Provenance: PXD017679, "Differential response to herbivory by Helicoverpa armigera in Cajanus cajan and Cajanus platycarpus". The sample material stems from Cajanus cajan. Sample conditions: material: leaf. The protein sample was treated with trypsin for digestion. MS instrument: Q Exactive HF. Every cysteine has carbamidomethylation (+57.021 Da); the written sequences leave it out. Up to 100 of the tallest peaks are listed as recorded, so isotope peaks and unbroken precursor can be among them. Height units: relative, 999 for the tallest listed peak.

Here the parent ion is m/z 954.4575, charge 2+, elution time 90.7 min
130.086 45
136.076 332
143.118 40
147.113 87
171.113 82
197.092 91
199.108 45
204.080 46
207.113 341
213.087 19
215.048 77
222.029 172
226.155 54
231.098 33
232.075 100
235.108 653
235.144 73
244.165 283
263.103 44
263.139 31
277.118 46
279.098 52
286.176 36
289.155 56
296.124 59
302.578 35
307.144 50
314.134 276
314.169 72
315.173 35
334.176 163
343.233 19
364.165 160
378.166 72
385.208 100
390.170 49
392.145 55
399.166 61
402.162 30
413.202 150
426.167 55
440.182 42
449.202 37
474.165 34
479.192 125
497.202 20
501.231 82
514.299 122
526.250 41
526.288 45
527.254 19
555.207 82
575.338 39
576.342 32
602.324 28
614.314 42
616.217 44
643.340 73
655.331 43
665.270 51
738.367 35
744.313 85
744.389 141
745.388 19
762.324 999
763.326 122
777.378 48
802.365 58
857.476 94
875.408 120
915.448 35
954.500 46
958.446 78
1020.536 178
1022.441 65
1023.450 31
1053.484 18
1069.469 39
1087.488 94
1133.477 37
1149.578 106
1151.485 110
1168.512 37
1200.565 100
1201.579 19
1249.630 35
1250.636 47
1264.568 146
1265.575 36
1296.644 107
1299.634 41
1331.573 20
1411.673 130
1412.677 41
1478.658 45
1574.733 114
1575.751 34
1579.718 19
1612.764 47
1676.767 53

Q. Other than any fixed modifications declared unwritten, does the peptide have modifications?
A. No modifications to list.

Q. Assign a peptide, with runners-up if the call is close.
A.
#1 YAVYDFEYLTEGNVPK - very strong, 99%

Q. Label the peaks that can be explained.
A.
y1-17	130.086
immonium Y	136.076
y1	147.113
a2	207.113
y2-18	226.155
b2	235.108
y2	244.165
b3	334.176
y3	343.233
internal VYD	378.166
internal DFE	392.145
internal TEGN	402.162
internal YDF	426.167
internal FEY	440.182
internal AVYD	449.202
y5	514.299
internal YDFE	555.207
y6	643.340
y7	744.389
y7 M+1	745.388
y8	857.476
y9	1020.536
y10	1149.578
y11	1296.644
y12	1411.673
y12 M+1	1412.677
y13	1574.733
Another precursor seems to contribute: ACPTDVLEM[Oxidation]IPWDGCK, charge 2, m/z 954.42; its peaks: b2 232.075, y2 307.144, y3 364.165, y4 479.192, y5 665.270, y6 762.324, y7 875.408, y8 1022.441, y9 1151.485, y10 1264.568, y12 1478.658, y13 1579.718, y14 1676.767